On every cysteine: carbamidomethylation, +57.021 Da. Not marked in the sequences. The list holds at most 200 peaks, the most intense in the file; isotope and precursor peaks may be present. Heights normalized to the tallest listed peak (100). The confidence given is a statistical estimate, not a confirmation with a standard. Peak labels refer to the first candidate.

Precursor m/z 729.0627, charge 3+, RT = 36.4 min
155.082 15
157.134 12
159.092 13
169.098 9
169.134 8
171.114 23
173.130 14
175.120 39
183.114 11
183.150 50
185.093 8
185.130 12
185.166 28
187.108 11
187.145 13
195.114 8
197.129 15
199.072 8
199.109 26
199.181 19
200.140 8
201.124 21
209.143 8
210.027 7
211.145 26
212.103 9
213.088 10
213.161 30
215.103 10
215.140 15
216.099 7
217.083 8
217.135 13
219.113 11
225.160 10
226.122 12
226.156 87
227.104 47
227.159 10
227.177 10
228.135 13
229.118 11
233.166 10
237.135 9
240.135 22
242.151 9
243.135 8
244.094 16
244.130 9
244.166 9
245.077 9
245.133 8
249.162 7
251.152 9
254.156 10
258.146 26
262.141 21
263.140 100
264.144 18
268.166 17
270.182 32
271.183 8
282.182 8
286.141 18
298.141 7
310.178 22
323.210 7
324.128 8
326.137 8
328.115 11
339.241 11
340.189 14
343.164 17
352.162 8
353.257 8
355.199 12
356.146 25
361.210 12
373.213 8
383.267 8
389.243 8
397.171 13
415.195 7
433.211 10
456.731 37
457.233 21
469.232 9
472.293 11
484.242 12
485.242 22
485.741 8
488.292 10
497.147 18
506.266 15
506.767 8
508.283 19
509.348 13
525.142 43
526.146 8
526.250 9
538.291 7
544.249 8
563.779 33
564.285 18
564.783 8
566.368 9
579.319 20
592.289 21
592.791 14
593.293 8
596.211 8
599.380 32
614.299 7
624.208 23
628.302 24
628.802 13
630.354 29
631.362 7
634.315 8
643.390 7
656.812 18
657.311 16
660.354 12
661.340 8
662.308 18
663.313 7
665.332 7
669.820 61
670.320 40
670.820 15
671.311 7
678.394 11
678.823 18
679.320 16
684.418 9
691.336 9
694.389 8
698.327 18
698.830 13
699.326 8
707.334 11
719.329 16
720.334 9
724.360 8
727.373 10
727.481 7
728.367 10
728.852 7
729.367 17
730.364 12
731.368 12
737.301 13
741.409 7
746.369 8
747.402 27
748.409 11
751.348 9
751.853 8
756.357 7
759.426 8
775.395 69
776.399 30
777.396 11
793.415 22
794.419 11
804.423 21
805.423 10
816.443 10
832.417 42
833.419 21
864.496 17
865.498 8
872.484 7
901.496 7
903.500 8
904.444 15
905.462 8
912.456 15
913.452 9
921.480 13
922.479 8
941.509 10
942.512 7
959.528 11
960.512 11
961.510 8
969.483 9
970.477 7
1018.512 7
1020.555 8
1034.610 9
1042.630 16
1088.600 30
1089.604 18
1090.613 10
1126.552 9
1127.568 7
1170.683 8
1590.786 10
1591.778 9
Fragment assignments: y2 +DK 262.141, y3 +V 361.210, y4 +F 508.283, y5 +A 579.319, y6 +V 678.394, y7 +D 793.415, y8 +Q 921.480, y9 +V 1020.555, y12²⁺ +LGM 661.340, b2 +VA 171.114, b5 +KPI 509.348, b8 +PEE 864.496, b10 +LG 1034.610, y2-H2O 244.130, y7-H2O 775.395, y8-NH3 904.444, b3-NH3 282.182, y7-H2O isotope 776.399, y7-H2O 2nd isotope 777.396, y7 isotope 794.419, b8 isotope 865.498, y8 isotope 922.479
Match: VAKPIPEELGMVQDVAFVDK
How sure: 90%
Modifications: none; Theoretical neutral mass: 2184.1500 Da; Bond coverage: 12 of 19; Measured neutral mass: 2184.166 Da; Termini: one end was not made by the enzyme; Order taken from the database: V1-A2, K3-I5, P6-E8, L9-G10, D19-K20

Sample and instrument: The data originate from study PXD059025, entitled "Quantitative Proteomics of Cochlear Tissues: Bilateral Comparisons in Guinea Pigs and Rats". Species listed for the study: Rattus norvegicus and Cavia porcellus. Experimental condition: run type: fraction series; material: cochlea (whole tissue); health: healthy; extract: SDS-PAGE in-gel trypsin digest; fraction: gel slice 4. Proteins were subjected to digestion with trypsin. Instrument used: Q Exactive. Fragmentation used: HCD.